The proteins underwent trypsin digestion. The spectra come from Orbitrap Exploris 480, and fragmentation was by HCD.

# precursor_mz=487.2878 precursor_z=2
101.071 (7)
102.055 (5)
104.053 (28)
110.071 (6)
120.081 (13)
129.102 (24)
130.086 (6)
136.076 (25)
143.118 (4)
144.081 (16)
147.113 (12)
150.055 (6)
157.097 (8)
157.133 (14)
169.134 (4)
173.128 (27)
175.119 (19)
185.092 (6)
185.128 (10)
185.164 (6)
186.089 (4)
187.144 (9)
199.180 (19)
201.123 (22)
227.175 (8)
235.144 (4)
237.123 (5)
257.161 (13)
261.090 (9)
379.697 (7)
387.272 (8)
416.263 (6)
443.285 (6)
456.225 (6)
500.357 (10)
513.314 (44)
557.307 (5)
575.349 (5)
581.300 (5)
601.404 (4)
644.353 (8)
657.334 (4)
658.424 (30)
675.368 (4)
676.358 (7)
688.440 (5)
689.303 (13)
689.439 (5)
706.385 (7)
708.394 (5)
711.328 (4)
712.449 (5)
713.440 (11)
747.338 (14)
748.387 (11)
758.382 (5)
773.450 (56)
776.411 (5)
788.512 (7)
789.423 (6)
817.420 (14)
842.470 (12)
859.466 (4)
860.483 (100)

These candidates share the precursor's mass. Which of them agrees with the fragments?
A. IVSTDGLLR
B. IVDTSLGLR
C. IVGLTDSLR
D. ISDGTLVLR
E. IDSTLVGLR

D
b and y ions matched: 2 for A, 2 for B, 2 for C, 8 for D and 3 for E.

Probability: 0.99
Fragment ions:
a2 173.13
y1 175.12
b2 201.12
y3 387.27
y4 500.36
y5 601.40
y6 658.42
y7 773.45
y8-H2O 842.47
y8 860.48
Looks chimeric with: KIGFEGGQMPLQR [z=3] - y3 416.26, y4 513.31, y5 644.35, b8 817.42